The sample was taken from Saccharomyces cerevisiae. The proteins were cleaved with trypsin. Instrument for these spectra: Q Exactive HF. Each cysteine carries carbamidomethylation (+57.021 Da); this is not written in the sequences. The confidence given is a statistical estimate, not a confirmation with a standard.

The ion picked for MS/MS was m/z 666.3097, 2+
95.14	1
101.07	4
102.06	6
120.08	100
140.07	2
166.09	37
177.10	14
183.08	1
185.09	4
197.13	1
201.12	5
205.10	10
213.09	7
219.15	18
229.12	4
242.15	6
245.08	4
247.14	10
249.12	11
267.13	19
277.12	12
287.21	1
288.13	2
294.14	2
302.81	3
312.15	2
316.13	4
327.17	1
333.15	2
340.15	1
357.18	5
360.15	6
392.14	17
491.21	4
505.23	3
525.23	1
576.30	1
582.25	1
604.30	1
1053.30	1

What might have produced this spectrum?
VFEDLQGFETF
Confidence: almost certain, 99%

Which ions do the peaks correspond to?
y1 at 166.09, y2 at 267.13, b2 at 247.14, b4 at 491.21, b5 at 604.30, y2-H2O at 249.12, y5-H2O at 582.25, a2 at 219.15, a5 at 576.30, int(GF-CO) at 177.10, int(DL-CO) at 201.12, int(GF) at 205.10, int(DL) at 229.12, int(LQ) at 242.15, int(ED) at 245.08, int(FE) at 277.12, int(QGF) at 333.15, int(DLQ) at 357.18, int(FED) at 392.14, int(FEDL) at 505.23, Q immonium at 101.07, E immonium at 102.06, F immonium at 120.08

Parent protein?
Respiratory growth induced protein 1 (RGI1, P40043), residues 24 to 34.

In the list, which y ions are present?
y1 and y2.

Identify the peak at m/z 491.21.
mz=491.21; ion=b4; description=the first 4 residues (VFED), charge 1+

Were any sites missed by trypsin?
There are none.